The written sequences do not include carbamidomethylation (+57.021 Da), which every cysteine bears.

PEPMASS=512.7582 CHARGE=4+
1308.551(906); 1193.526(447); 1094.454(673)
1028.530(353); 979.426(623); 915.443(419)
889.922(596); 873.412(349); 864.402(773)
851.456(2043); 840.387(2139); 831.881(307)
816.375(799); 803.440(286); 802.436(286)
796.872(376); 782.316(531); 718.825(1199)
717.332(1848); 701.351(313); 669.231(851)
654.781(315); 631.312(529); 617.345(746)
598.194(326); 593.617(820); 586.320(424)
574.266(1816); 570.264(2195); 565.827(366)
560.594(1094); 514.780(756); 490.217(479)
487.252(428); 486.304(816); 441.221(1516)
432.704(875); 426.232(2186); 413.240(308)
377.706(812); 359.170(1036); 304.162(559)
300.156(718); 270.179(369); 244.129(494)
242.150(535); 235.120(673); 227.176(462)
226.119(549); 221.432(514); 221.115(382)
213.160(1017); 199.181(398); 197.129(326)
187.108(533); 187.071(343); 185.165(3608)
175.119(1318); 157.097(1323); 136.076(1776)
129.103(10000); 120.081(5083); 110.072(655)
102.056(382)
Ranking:
  GVIVSGVKDVDDFFEHER [very strong, 99%]
PTMs: none | Chemical formula: C91H138N24O30 | Precursor error: +1.3 ppm | Species: Homo sapiens | Precursor neutral mass: 2047.004 Da | Order not shown by the fragments: G1-V2, G6-V7
Peaks accounted for:
mz,ion
129.103,a(2)
120.081,F immonium
185.165,int(VI-CO)
570.264,y(4)
840.387,y(14)++
717.332,y(5)
441.221,y(3)
157.097,b(2)
175.119,y(1)
718.825,y(11)++
560.594,y(14)+++
359.170,y(5)++
213.160,int(VI)
1308.551,y(10)
432.704,y(6)++
593.617,y(15)+++
864.402,y(6)
1094.454,y(8)
110.072,H immonium
979.426,y(7)
889.922,y(15)++
304.162,y(2)
187.108,int(VS)
631.312,y(16)+++
244.129,int(KD)
490.217,y(7)++
1193.526,y(9)
102.056,E immonium
221.115,y(3)++
796.872,y(13)++
270.179,b(3)
654.781,y(10)++
831.881,y(14)-NH3++

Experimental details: Material from Homo sapiens was analysed. Conditions of this sample: material: bladder tissue; method: LC-MS/MS, Q Exactive HF. The method of fragmentation was HCD.